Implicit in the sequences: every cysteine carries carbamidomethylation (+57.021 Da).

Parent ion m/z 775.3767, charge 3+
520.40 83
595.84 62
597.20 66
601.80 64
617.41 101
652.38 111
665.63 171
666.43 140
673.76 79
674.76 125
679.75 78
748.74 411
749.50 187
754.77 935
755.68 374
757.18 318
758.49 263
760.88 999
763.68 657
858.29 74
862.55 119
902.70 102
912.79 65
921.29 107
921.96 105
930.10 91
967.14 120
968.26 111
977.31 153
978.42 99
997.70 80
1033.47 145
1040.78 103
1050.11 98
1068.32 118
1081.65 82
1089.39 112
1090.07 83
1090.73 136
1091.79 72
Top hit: no reliable match

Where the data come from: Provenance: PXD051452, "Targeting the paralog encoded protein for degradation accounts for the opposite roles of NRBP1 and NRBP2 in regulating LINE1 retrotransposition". Sample species: Homo sapiens. Sample details: strain: MCF-7; material: cells; extract: immunoprecipitate, in-gel trypsin digest. Protein digestion was performed with trypsin. Low-resolution MS/MS; allow 0.5 m/z on fragment masses.